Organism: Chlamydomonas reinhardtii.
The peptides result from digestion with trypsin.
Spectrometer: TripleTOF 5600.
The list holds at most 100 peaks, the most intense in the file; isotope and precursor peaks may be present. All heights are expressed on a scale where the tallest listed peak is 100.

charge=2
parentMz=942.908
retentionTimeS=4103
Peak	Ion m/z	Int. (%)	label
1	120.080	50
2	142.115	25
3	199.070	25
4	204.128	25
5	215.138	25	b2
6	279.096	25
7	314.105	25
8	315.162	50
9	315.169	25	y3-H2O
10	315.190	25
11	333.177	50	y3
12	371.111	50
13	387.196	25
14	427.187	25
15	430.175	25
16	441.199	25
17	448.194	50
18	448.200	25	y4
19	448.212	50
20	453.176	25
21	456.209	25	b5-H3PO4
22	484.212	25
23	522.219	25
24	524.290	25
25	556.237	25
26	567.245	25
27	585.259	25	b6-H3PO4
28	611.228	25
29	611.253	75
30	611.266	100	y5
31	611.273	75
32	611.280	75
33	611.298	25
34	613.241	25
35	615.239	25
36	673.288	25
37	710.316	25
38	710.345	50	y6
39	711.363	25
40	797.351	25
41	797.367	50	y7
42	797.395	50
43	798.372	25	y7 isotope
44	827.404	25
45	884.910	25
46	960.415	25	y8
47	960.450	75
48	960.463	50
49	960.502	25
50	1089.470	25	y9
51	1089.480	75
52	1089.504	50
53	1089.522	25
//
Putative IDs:
1) LTGDS(ph)ELEYSVYDEGK (strong, 95%)
Modified residues: phosphorylation on S5; Molecular formula: C78H118N17O35P; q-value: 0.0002; Measured neutral mass: 1883.801 Da